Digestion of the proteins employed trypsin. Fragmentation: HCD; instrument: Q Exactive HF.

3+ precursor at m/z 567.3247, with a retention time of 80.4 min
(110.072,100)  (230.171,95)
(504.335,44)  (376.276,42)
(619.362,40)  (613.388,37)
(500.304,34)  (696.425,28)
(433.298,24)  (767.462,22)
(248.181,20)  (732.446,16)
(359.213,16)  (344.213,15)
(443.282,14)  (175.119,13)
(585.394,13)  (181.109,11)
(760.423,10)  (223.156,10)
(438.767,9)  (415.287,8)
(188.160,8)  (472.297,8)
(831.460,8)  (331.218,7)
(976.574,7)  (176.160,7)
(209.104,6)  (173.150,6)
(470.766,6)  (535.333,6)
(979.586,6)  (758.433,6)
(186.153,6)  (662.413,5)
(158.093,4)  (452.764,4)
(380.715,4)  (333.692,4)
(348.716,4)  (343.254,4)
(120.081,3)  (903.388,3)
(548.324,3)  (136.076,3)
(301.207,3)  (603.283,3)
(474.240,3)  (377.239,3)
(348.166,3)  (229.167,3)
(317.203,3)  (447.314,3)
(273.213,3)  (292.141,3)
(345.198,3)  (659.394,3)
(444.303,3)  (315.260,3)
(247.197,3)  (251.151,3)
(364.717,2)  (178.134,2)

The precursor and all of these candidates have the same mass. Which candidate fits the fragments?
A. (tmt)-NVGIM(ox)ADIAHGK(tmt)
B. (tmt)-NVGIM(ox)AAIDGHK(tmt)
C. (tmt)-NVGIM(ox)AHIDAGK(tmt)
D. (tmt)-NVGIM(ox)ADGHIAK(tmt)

(tmt)-NVGIM(ox)AHIDAGK(tmt) (C).

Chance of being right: 99%
Identified fragments:
y1 376.276
y2 433.298
y3 504.335
y4 619.362
y5 732.446
b1 344.213
b2 443.282
b3 500.304
b4 613.388
b5 760.423
b6 831.460
b5-CH4SO 696.425
b6-CH4SO 767.462
a2 415.287
a4 585.394
internal AH-CO 181.109
internal AH 209.104
internal HI-CO 223.156
internal HI 251.151
immonium H 110.072
cleaved tag 230.171